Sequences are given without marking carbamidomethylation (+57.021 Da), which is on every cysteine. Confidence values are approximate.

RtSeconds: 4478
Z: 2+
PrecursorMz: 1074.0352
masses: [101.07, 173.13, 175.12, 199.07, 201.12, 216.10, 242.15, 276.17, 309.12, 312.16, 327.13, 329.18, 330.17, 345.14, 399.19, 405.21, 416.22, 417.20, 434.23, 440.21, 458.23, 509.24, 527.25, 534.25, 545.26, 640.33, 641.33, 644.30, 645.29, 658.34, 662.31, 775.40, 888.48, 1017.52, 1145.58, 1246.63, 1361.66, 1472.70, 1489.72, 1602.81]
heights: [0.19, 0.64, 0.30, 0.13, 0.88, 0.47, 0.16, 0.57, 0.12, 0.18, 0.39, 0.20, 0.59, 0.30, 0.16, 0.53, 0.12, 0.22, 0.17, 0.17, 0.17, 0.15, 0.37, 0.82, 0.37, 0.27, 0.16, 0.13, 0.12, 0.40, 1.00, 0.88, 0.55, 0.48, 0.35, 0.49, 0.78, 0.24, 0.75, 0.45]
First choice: SLESQLQDTQELLQEETR
Reliability: almost certain, 99%
Matched intensity: 93%
Cleavages seen: 16 of 17
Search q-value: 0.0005
Protein match: Myosin-10 (MYH10, P35580)
Residues: 1312-1329
Organism: Homo sapiens
Peptide ends: one end was not made by the enzyme
Residues whose order the peaks leave open: S1-L2
Marked peaks:
662.31 y5
201.12 b2
775.40 y6
534.25 y4
1361.66 y11
1489.72 y12
173.13 a2
330.17 b3
276.17 y2
888.48 y7
405.21 y3
1246.63 y10
1017.52 y8
216.10 internal SQ
1602.81 y13
658.34 b6
327.13 internal ESQ-H2O
527.25 b5-H2O
545.26 b5
1145.58 y9
175.12 y1
345.14 internal ESQ
640.33 b6-H2O
1472.70 y12-NH3
417.20 b4
329.18 internal SQL
101.07 imm. Q
312.16 b3-H2O
458.23 internal LESQ
399.19 b4-H2O
242.15 internal QL
644.30 y5-H2O
645.29 y5-NH3

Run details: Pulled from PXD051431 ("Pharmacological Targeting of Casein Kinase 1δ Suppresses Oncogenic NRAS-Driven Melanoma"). Species: Homo sapiens. Recorded for this sample: strain: SK-MEL-103; material: cells; treatment: bait: FLAG-S-NRAS Q61R; extract: tandem affinity purification (anti-FLAG then S-protein). The sample was digested using trypsin. Note that the data were acquired on Q Exactive with HCD fragmentation.